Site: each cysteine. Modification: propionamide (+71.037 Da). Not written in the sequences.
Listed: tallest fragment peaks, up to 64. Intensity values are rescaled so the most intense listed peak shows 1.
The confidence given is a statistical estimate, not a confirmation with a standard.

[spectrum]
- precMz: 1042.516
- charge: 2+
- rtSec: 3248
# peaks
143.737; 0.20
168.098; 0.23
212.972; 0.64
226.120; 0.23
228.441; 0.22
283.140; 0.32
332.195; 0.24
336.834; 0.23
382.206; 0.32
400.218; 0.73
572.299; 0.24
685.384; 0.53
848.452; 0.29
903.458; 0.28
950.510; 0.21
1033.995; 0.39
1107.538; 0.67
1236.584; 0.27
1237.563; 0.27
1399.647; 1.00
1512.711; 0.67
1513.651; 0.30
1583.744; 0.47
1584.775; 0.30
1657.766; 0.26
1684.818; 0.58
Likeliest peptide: GDKVTALYEGFTVQNEANK
Probability correct: 90%
Elemental formula: C91H142N24O32; Calculated mass: 2083.0222 Da; Bond coverage: 8 of 18; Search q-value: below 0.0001
Interpreted peaks: 283.140 (b3-H2O) | 332.195 (y3) | 382.206 (b4-H2O) | 400.218 (b4) | 572.299 (b6) | 685.384 (b7) | 848.452 (b8) | 903.458 (y8) | 1033.995 (parent-NH3²⁺) | 1107.538 (y10) | 1236.584 (y11) | 1399.647 (y12) | 1512.711 (y13) | 1583.744 (y14) | 1684.818 (y15)

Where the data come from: Species sampled: Bos taurus. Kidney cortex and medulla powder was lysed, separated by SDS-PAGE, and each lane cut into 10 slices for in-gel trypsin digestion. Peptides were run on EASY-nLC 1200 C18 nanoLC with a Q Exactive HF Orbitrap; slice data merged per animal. Recorded for this sample: strain: German Holstein; material: kidney cortex and medulla; medium: total mixed ration, 15% crude protein. Protein cleavage by trypsin. The instrument in this experiment was Q Exactive HF.